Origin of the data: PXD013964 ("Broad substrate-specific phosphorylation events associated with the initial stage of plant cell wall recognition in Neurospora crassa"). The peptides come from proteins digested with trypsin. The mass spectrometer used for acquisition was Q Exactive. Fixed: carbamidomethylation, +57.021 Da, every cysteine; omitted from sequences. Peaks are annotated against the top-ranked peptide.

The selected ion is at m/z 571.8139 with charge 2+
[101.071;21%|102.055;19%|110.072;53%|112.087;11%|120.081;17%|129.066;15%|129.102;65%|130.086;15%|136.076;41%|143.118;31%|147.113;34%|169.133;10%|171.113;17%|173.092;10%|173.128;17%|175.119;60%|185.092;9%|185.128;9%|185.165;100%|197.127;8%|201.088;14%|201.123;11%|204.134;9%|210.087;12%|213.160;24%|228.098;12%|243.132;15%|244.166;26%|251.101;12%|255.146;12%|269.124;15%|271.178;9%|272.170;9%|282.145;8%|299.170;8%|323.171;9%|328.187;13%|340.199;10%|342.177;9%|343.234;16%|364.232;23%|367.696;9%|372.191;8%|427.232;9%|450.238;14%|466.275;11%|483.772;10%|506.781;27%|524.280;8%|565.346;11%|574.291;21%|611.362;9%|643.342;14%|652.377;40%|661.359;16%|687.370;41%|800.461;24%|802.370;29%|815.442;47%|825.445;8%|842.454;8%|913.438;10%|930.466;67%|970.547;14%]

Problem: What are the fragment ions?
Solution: 147.113 -> y1, 466.275 -> y3, 565.346 -> y4, 652.377 -> y5, 815.442 -> y6, 930.466 -> y7, 213.160 -> b2, 328.187 -> b3, 129.102 -> y1-18, 130.086 -> y1-17, 913.438 -> y7-17, 185.165 -> a2, 112.087 -> imm R-17, 136.076 -> imm Y

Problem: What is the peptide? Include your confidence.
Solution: VIDYSVYRK [secure]

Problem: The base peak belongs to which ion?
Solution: The ion a2 gives the peak at m/z 185.165; it corresponds to the first 2 residues (VI), charge 1+, minus CO.

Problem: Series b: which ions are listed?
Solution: b2 and b3.

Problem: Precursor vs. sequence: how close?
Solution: m/z (calc) = 571.8139; error = +0.1 ppm.

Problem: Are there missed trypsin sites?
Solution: Missed cleavage count: 1; located after R8.